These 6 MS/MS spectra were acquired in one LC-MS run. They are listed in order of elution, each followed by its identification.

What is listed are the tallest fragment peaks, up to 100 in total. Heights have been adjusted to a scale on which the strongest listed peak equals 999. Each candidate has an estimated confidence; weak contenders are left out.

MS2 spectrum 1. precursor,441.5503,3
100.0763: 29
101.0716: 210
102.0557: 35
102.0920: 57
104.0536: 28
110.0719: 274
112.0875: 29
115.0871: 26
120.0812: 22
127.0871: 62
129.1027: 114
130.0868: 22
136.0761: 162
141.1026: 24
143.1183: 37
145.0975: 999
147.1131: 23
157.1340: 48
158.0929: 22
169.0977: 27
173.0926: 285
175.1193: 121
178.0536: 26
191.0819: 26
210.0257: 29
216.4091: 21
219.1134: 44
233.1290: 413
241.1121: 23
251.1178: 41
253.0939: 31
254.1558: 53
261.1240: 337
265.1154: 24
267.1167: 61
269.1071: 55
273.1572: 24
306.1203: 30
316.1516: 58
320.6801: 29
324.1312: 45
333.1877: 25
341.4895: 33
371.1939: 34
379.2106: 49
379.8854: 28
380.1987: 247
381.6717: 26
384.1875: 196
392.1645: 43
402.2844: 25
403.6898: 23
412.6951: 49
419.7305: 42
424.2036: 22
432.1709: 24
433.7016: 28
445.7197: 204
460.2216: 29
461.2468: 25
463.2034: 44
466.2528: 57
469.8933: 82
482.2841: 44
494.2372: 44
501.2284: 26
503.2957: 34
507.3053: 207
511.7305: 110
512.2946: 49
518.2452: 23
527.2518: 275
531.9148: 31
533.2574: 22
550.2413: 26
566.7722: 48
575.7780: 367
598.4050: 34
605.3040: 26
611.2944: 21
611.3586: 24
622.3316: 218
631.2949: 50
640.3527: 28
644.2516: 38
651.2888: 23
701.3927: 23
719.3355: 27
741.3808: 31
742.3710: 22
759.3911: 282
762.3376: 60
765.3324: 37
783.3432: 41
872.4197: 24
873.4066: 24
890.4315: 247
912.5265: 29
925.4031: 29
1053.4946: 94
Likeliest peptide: TAPYMHDGRFK
Posterior probability: 99%
Monoisotopic mass: 1321.6237 Da
Explained peaks: 104.0536 (immonium M) | 110.0719 (immonium H) | 112.0875 (immonium R-NH3) | 120.0812 (immonium F) | 129.1027 (y1-H2O+) | 130.0868 (y1-NH3+) | 136.0761 (immonium Y) | 141.1026 (internal-AP-CO) | 145.0975 (a2+) | 147.1131 (y1+) | 169.0977 (internal-AP) | 173.0926 (b2+) | 233.1290 (internal-PY-CO) | 241.1121 (internal-MH-CO) | 253.0939 (internal-HD) | 254.1558 (y4++) | 261.1240 (internal-PY) | 269.1071 (internal-MH) | 371.1939 (y6-H2O++) | 380.1987 (y6++) | 384.1875 (y9+++) | 392.1645 (internal-PYM) | 432.1709 (internal-YMH) | 445.7197 (y7++) | 463.2034 (internal-APYM) | 507.3053 (y4+) | 518.2452 (y8-H2O++) | 527.2518 (y8++) | 566.7722 (y9-H2O++) | 575.7780 (y9++) | 605.3040 (y5-NH3+) | 611.2944 (y10++) | 622.3316 (y5+) | 644.2516 (internal-PYMHD) | 741.3808 (y6-H2O+) | 742.3710 (y6-NH3+) | 759.3911 (y6+) | 872.4197 (y7-H2O+) | 873.4066 (y7-NH3+) | 890.4315 (y7+) | 1053.4946 (y8+)

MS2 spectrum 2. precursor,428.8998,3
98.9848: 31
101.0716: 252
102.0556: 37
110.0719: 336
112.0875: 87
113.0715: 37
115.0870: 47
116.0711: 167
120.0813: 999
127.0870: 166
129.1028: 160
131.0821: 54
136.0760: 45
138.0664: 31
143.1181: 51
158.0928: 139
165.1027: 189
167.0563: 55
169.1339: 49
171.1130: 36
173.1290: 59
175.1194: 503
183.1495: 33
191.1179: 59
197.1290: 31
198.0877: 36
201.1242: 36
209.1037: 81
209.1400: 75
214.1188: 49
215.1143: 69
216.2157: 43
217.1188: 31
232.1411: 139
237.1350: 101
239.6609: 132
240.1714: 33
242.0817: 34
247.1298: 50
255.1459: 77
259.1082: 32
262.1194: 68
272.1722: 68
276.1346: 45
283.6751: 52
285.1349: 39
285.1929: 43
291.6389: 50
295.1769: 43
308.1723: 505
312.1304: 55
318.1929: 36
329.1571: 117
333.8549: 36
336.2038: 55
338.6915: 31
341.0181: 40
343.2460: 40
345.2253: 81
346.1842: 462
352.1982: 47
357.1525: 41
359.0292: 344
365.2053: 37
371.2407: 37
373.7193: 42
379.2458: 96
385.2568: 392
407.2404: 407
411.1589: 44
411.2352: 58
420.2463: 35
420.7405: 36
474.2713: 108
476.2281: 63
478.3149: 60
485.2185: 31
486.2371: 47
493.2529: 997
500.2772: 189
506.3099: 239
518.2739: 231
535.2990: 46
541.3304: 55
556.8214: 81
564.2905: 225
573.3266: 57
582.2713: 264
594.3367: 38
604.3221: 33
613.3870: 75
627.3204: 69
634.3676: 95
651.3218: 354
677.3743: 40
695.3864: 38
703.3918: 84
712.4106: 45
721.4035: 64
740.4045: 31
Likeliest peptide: VAHVVQSAFNGR
Posterior probability: 99%
Monoisotopic mass: 1283.6735 Da
Explained peaks: 101.0716 (immonium Q) | 110.0719 (immonium H) | 112.0875 (immonium R-NH3) | 120.0813 (immonium F) | 143.1181 (a2+) | 158.0928 (y1-NH3+) | 171.1130 (b2+) | 175.1194 (y1+) | 209.1037 (internal-AH) | 209.1400 (internal-HV-CO) | 215.1143 (y2-NH3+) | 232.1411 (y2+) | 237.1350 (internal-HV) | 247.1298 (y4++) | 262.1194 (internal-FN) | 308.1723 (b3+) | 329.1571 (y3-NH3+) | 336.2038 (internal-HVV) | 346.1842 (y3+) | 352.1982 (b7-H2O++) | 379.2458 (a4+) | 407.2404 (b4+) | 476.2281 (y4-NH3+) | 478.3149 (a5+) | 493.2529 (y4+) | 506.3099 (b5+) | 518.2739 (b10-H2O++) | 564.2905 (y5+) | 634.3676 (b6+) | 651.3218 (y6+) | 703.3918 (b7-H2O+) | 721.4035 (b7+)

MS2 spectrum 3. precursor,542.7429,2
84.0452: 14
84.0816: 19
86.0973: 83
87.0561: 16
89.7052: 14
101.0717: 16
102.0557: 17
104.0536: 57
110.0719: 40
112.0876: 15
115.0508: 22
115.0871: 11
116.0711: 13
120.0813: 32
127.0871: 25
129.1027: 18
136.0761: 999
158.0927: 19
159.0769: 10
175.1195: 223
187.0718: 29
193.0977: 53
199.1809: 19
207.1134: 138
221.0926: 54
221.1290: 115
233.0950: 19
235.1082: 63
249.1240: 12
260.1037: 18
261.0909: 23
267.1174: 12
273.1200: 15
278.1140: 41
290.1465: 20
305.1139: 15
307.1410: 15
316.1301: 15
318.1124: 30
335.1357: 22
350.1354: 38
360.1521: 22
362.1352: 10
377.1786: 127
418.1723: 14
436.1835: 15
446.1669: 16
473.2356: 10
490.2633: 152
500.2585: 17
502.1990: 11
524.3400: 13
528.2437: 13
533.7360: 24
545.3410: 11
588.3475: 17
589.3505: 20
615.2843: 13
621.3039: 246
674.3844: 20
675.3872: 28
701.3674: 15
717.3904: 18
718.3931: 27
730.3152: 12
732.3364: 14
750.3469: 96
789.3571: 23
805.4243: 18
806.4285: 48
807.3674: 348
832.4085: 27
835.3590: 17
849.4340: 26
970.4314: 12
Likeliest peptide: GGYGEMLSDR
Posterior probability: 99%
Monoisotopic mass: 1083.4655 Da
Explained peaks: 84.0452 (immonium E-H2O) | 86.0973 (immonium L/I) | 87.0561 (a2+) | 102.0557 (immonium E) | 104.0536 (immonium M) | 112.0876 (immonium R-NH3) | 115.0508 (b2+) | 136.0761 (immonium Y) | 158.0927 (y1-NH3+) | 159.0769 (internal-GE-CO) | 175.1195 (y1+) | 187.0718 (internal-GE) | 193.0977 (internal-GY-CO) | 221.0926 (internal-GY) | 233.0950 (internal-EM-CO) | 260.1037 (b3-H2O+) | 261.0909 (internal-EM) | 273.1200 (y2-NH3+) | 278.1140 (b3+) | 290.1465 (y2+) | 307.1410 (a4+) | 318.1124 (internal-GEM) | 335.1357 (b4+) | 350.1354 (internal-YGE) | 360.1521 (y3-NH3+) | 377.1786 (y3+) | 446.1669 (b5-H2O+) | 473.2356 (y4-NH3+) | 490.2633 (y4+) | 533.7360 (precursor-H2O++) | 621.3039 (y5+) | 732.3364 (y6-H2O+) | 750.3469 (y6+) | 789.3571 (y7-H2O+) | 807.3674 (y7+) | 970.4314 (y8+)

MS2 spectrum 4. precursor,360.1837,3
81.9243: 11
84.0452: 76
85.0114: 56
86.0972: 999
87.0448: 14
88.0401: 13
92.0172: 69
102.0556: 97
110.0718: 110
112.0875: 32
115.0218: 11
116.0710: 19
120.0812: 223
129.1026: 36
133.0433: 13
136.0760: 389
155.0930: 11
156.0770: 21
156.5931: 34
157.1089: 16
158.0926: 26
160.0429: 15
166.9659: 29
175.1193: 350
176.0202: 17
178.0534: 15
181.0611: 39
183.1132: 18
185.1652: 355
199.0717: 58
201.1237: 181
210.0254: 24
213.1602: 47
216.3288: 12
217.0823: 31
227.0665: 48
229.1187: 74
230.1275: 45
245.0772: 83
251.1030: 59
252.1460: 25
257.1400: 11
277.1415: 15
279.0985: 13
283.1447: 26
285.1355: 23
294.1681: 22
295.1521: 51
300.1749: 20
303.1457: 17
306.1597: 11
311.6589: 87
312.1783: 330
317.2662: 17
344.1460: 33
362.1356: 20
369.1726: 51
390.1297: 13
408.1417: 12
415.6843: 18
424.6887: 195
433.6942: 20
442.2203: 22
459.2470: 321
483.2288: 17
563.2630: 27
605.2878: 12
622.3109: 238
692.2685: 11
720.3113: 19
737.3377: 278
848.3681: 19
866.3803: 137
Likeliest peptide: LVEDYFHR
Posterior probability: 99%
Monoisotopic mass: 1077.5243 Da
Explained peaks: 84.0452 (immonium E-H2O) | 86.0972 (immonium L/I) | 88.0401 (immonium D) | 102.0556 (immonium E) | 110.0718 (immonium H) | 112.0875 (immonium R-NH3) | 120.0812 (immonium F) | 136.0760 (immonium Y) | 156.5931 (y2++) | 157.1089 (y1-H2O+) | 158.0926 (y1-NH3+) | 175.1193 (y1+) | 185.1652 (a2+) | 201.1237 (internal-VE-CO) | 213.1602 (b2+) | 217.0823 (internal-ED-CO) | 227.0665 (internal-ED-H2O) | 229.1187 (internal-VE) | 230.1275 (y3++) | 245.0772 (internal-ED) | 251.1030 (internal-DY-CO) | 257.1400 (internal-FH-CO) | 279.0985 (internal-DY) | 285.1355 (internal-FH) | 294.1681 (y2-H2O+) | 295.1521 (y2-NH3+) | 303.1457 (y4-NH3++) | 311.6589 (y4++) | 312.1783 (y2+) | 344.1460 (internal-VED) | 369.1726 (y5++) | 390.1297 (internal-EDY-H2O) | 408.1417 (internal-EDY) | 424.6887 (y6-H2O++) | 433.6942 (y6++) | 442.2203 (y3-NH3+) | 459.2470 (y3+) | 483.2288 (y7++) | 605.2878 (y4-NH3+) | 622.3109 (y4+) | 720.3113 (y5-NH3+) | 737.3377 (y5+) | 848.3681 (y6-H2O+) | 866.3803 (y6+)

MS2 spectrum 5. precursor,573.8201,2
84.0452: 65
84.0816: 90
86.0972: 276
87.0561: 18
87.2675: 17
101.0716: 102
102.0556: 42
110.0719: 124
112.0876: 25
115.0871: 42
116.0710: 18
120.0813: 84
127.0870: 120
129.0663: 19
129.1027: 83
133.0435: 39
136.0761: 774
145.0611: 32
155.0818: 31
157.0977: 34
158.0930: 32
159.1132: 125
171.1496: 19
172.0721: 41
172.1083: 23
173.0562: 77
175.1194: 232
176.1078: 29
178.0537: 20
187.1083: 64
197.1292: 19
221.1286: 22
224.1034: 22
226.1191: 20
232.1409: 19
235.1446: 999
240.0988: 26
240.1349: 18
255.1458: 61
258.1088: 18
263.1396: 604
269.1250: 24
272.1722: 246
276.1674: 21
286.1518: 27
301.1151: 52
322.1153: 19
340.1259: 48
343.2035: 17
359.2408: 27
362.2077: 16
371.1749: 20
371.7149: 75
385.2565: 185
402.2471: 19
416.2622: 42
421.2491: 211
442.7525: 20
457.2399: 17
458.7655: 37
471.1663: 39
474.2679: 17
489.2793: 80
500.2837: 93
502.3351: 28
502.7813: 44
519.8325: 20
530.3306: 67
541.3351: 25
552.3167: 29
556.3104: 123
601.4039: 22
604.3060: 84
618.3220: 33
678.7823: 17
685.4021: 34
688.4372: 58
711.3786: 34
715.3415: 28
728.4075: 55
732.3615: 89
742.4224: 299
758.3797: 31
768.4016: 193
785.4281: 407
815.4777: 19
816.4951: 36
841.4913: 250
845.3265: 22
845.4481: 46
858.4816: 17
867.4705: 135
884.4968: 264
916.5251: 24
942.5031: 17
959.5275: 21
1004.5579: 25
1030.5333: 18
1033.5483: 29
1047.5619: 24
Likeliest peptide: LGC(cam)QSVLITR
Posterior probability: 90%
Monoisotopic mass: 1145.6227 Da
Explained peaks: 84.0452 (immonium Q-NH3) | 86.0972 (immonium L/I) | 101.0716 (immonium Q) | 112.0876 (immonium R-NH3) | 133.0435 (immonium C(cam)) | 158.0930 (y1-NH3+) | 175.1194 (y1+) | 276.1674 (y2+) | 502.3351 (y4+) | 601.4039 (y5+) | 688.4372 (y6+) | 816.4951 (y7+) | 1033.5483 (y9+)

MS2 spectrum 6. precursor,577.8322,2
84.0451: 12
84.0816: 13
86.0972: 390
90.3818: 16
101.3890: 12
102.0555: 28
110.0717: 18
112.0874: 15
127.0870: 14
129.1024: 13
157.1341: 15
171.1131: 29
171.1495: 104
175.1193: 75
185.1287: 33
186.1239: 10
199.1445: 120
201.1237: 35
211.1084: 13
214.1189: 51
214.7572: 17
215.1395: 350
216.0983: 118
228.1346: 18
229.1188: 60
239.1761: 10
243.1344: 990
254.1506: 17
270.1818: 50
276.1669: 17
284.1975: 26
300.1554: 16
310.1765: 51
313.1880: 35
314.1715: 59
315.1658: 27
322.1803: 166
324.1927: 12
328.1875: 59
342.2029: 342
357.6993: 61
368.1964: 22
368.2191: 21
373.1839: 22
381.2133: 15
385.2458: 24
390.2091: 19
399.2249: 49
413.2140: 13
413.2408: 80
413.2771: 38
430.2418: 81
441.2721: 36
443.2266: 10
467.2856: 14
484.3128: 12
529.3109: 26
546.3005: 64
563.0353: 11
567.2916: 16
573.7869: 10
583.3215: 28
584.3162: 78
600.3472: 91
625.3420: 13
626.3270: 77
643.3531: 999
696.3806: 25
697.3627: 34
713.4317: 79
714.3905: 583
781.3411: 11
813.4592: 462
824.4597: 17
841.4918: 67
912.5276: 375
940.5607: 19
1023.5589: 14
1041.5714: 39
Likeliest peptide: IEVVAPGVNTR
Posterior probability: 99%
Monoisotopic mass: 1153.6455 Da
Explained peaks: 84.0451 (immonium E-H2O) | 86.0972 (immonium L/I) | 102.0555 (immonium E) | 112.0874 (immonium R-NH3) | 171.1131 (internal-VA) | 171.1495 (internal-VV-CO) | 175.1193 (y1+) | 186.1239 (internal-VN-CO) | 199.1445 (internal-VV) | 201.1237 (internal-EV-CO) | 211.1084 (internal-EV-H2O) | 214.1189 (internal-VN) | 215.1395 (a2+) | 216.0983 (internal-NT) | 229.1188 (internal-EV) | 243.1344 (b2+) | 254.1506 (internal-PGV) | 270.1818 (internal-VVA) | 276.1669 (y2+) | 310.1765 (internal-EVV-H2O) | 315.1658 (internal-VNT) | 322.1803 (y6++) | 324.1927 (b3-H2O+) | 328.1875 (internal-EVV) | 342.2029 (b3+) | 357.6993 (y7++) | 368.1964 (internal-PGVN) | 373.1839 (y3-NH3+) | 390.2091 (y3+) | 399.2249 (internal-EVVA) | 413.2771 (a4+) | 441.2721 (b4+) | 546.3005 (y5+) | 625.3420 (y6-H2O+) | 626.3270 (y6-NH3+) | 643.3531 (y6+) | 696.3806 (y7-H2O+) | 697.3627 (y7-NH3+) | 714.3905 (y7+) | 813.4592 (y8+) | 912.5276 (y9+) | 1023.5589 (y10-H2O+) | 1041.5714 (y10+)

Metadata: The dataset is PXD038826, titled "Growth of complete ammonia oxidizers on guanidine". Origin (species): Candidatus Nitrospira inopinata. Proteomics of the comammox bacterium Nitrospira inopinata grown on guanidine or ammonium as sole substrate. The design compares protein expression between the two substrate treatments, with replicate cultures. Proteins were digested with trypsin. Fragmentation: HCD; instrument: Q Exactive HF.